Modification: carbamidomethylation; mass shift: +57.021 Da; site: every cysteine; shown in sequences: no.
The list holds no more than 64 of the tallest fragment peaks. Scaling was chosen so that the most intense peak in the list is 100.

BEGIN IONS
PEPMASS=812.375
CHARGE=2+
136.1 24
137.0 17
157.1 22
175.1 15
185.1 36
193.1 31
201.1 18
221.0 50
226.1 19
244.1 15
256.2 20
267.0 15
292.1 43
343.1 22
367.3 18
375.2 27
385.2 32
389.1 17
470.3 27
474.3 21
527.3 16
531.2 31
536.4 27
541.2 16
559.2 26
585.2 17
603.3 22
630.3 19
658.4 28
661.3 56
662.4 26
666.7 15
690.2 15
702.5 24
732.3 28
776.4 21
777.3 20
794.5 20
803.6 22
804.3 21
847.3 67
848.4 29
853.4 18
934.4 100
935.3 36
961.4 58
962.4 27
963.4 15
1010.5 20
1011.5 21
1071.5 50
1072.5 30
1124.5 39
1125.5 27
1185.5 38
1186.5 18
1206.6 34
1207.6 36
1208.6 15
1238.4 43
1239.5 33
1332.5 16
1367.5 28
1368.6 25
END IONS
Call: GYAFNHSADFETVR(+10.01) - 99%
Mods: a heavy SILAC label on R14; Formula: C66[13C]6H100N16[15N]4O23; Bond coverage: 10 of 13; Source protein: Actin-related protein 2 (ACTR2, P61160); Residues: 201-214; Taxon: Homo sapiens; Measured neutral mass: 1622.735 Da; Order not fixed by the main ion series: G1-Y2, F10-E11, T12-V13
Ion assignments:
136.1 immonium Y
185.1 y1
193.1 a2
221.0 b2
292.1 b3
367.3 y3-H2O
385.2 y3
389.1 b7++
536.4 y9++
661.3 y5
662.4 y5 iso1
666.7 y11++
690.2 b6
702.5 y12++
776.4 y6
777.3 b7
803.6 prec-H2O++
847.3 y7
848.4 b8
934.4 y8
935.3 y8 iso1
1071.5 y9
1072.5 y9 iso1
1185.5 y10
1186.5 y10 iso1
1332.5 y11

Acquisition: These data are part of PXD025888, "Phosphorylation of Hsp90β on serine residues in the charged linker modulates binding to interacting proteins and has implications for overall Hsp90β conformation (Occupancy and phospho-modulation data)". The sample under study is from Homo sapiens. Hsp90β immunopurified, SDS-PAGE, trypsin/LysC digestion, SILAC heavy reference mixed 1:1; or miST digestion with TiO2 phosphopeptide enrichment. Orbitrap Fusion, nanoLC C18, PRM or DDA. The instrument was Orbitrap Fusion. Fragment tolerance: 0.5 m/z.